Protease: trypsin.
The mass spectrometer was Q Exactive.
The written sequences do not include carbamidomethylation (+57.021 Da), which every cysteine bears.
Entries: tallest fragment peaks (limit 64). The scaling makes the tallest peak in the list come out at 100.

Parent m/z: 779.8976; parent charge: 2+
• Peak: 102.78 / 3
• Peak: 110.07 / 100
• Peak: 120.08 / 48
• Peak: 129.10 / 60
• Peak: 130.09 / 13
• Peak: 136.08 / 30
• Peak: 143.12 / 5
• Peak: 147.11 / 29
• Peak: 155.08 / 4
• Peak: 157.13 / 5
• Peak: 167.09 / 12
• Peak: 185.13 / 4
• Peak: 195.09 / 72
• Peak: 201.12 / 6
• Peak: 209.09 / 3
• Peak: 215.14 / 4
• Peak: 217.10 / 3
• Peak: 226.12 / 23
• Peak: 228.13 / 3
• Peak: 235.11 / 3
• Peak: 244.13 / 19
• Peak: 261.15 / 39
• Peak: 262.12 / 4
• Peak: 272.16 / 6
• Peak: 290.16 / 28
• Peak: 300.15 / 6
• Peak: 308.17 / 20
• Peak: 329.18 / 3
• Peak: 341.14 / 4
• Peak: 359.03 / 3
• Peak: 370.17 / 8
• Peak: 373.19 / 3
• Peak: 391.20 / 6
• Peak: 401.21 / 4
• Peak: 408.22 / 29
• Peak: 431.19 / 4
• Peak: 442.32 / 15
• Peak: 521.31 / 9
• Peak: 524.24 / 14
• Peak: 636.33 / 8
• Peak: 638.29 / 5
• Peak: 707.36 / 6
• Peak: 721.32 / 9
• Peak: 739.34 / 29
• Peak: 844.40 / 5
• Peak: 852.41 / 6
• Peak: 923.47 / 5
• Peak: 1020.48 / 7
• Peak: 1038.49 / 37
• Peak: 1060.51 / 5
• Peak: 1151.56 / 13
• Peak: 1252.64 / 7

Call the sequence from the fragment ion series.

The precursor ion (m/z 779.8976, charge 2+) has a neutral mass of 1557.781 Da.

The y ions, taken from the C-terminus, build up from water plus a proton (19.018):
y1 147.11: +128.09 = K
y2 261.15: +114.04 = N
y3 408.22: +147.07 = F
y4 521.31: +113.09 = L/I
y5 636.33: +115.02 = D
y6 707.36: +71.03 = A
MH+ minus the last y ion: 851.43 = an open gap

Here is the b series, read from the N-terminus and starting from a proton (1.007):
b2 195.09: +194.08 = maybe G + H; order not shown
b3 308.17: +113.08 = L/I
b5 524.24: +216.07 = maybe D + T, or E + S; order not shown
b6 638.29: +114.05 = N
b7 739.34: +101.05 = T
b8 852.41: +113.07 = L/I
b9 923.47: +71.06 = A
b10 1038.49: +115.02 = D
b11 1151.56: +113.07 = L/I
Beyond the last b ion, up to the whole peptide (MH+, less water): 389.22 = an open gap

Sequence with mass gaps: [194.08 Da]L[216.07 Da]NTLADLFNK. Read L as L or I.

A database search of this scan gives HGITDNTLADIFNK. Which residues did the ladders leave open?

194.08 = HG (calculated 194.080)
216.07 = TD (calculated 216.075)
Its calculated mass is 1557.779 Da, and the precursor gives 1557.781.

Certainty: very high, 99%
Fragment ions: 110.07 immonium H | 120.08 immonium F | 129.10 y1-H2O | 130.09 y1-NH3 | 147.11 y1 | 157.13 LA-CO internal | 167.09 a2 | 185.13 LA internal | 195.09 b2 | 215.14 IT internal | 244.13 y2-NH3 | 261.15 y2 | 262.12 FN internal | 272.16 GIT internal | 290.16 b3-H2O | 300.15 LAD internal | 308.17 b3 | 370.17 b7^2+ | 391.20 y3-NH3 | 408.22 y3 | 521.31 y4 | 524.24 b5 | 636.33 y5 | 638.29 b6 | 707.36 y6 | 721.32 b7-H2O | 739.34 b7 | 852.41 b8 | 923.47 b9 | 1020.48 b10-H2O | 1038.49 b10 | 1151.56 b11